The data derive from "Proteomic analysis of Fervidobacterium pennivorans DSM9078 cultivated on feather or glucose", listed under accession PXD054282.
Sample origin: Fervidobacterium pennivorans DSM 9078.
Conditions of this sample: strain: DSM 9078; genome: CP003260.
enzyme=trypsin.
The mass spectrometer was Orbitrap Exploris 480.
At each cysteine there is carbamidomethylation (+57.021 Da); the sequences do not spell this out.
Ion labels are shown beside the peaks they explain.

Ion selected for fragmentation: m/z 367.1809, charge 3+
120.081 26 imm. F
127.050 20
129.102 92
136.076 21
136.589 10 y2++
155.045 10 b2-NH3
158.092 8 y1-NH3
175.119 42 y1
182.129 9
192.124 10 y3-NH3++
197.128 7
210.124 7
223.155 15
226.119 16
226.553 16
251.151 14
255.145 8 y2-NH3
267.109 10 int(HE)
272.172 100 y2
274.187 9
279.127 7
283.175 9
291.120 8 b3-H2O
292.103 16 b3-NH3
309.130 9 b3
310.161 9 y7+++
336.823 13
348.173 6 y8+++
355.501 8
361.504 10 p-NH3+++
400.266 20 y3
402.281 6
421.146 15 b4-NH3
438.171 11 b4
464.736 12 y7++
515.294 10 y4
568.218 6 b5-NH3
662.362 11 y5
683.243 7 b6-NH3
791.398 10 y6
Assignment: GNHEFDKPR
Certainty: 99%
PTMs: none | Molecular formula: C47H70N16O15 | Monoisotopic mass: 1098.5207 Da | Bonds covered: 8 of 8 | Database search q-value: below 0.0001 | Protein: 5'-nucleotidase/2',3'-cyclic phosphodiesterase-like hydrolase (Ferpe_0915, H9UBY3) | Position in protein: 102-110 | Species: Fervidobacterium pennivorans | Measured neutral mass: 1098.521 Da | Termini: one end was not made by the enzyme | Order not fixed by the main ion series: none